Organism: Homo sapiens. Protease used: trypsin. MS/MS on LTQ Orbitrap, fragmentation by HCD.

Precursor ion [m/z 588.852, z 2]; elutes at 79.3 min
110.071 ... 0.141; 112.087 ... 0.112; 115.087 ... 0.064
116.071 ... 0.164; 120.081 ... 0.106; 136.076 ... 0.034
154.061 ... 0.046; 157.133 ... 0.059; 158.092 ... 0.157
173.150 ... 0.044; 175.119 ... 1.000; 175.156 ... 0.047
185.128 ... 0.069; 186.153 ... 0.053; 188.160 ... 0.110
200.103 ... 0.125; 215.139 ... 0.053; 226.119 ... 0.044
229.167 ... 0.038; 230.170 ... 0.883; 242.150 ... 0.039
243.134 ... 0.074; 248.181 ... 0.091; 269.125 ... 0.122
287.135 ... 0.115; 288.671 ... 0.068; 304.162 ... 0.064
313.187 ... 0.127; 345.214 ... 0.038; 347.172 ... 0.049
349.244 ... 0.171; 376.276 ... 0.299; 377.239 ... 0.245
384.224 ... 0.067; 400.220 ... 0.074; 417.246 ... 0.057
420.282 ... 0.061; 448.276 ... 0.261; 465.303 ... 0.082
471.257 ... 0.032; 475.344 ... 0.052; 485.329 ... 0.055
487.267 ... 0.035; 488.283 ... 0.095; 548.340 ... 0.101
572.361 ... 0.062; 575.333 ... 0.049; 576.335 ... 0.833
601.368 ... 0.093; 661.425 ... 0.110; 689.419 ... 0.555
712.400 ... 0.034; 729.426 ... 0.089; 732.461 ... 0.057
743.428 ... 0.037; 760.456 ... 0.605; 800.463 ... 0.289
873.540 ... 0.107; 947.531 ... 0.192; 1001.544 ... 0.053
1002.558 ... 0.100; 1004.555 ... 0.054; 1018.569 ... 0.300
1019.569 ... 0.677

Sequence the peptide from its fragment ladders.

The 2+ precursor ion, m/z 588.852, has neutral mass 1175.689 Da.

The y series goes from the C-terminus, and its starting value is water plus a proton (19.018):
y1 175.119: +156.101 = R
y2 304.162: +129.043 = E
y3 417.246: +113.084 = L/I
y4 488.283: +71.037 = A
y5 601.368: +113.085 = L/I
y6 729.426: +128.058 = Q
y7 800.463: +71.037 = A
Between the last y ion and the whole peptide (MH+): 376.23 = F with the terminal +229.16

b ions in order from the N-terminus, measured from a proton (1.007):
b1 377.239: +376.232 = F with the terminal +229.16
b2 448.276: +71.037 = A
b3 576.335: +128.059 = Q
b4 689.419: +113.084 = L/I
b5 760.456: +71.037 = A
b6 873.540: +113.084 = L/I
MH+ less water exceeds the last b ion by 285.15, corresponding to maybe E + R, or V + W; order not shown

The peptide in the match is [TMT6plex]-FAQLALER, at 1175.687 Da by calculation. These steps cannot tell L from I.

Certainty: 99%
Ions assigned: y1 175.119; whole tag 230.170; b3 576.335; b5 760.456; b4 689.419; y7 800.463; b2 448.276; b1 377.239; a1 349.244; y1-NH3 158.092; internal AQL 313.187; internal AQ 200.103; y2-NH3 287.135; imm R-NH3 112.087; a4 661.425; b6 873.540; imm F 120.081; a3 548.340; y4 488.283; y5 601.368; y6 729.426; y3-NH3 400.220; internal LE 243.134; internal LA 185.128; internal AQLA 384.224; y2 304.162; a2 420.282; internal LA-CO 157.133; a5 732.461; y3 417.246; internal LE-CO 215.139; internal QL 242.150; b5-NH3 743.428; y6-NH3 712.400; y4-NH3 471.257